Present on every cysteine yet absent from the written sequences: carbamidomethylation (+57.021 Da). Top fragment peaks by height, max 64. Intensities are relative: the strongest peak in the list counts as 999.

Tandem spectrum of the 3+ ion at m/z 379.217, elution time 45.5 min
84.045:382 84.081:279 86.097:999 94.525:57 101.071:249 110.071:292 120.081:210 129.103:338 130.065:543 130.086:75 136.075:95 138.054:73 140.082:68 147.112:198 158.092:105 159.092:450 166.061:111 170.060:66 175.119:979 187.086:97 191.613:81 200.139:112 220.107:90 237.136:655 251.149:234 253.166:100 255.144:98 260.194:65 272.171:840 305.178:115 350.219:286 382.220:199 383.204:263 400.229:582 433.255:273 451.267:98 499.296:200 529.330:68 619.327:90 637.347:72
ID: VHLTWVQPR, very high, 99%
Modified residues: none | Elemental formula: C53H82N16O12 | Theoretical neutral mass: 1134.6298 Da | Matched intensity: 72% | Precursor neutral mass: 1134.629 Da | Residues whose order the peaks leave open: V1-H2
Ions assigned:
* 84.045 = imm(Q-NH3)
* 86.097 = imm(L/I)
* 101.071 = imm(Q)
* 110.071 = imm(H)
* 158.092 = y1-NH3
* 159.092 = imm(W)
* 175.119 = y1
* 237.136 = b2
* 251.149 = internal HL
* 255.144 = y2-NH3
* 272.171 = y2
* 350.219 = b3
* 382.220 = y3-H2O
* 383.204 = y3-NH3
* 400.229 = y3
* 433.255 = b4-H2O
* 451.267 = b4
* 499.296 = y4
* 619.327 = b5-H2O
* 637.347 = b5

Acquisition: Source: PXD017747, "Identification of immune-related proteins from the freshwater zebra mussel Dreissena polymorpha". organism=Dreissena polymorpha. Peptides were generated by digestion with trypsin. Note that the instrument was Q Exactive HF.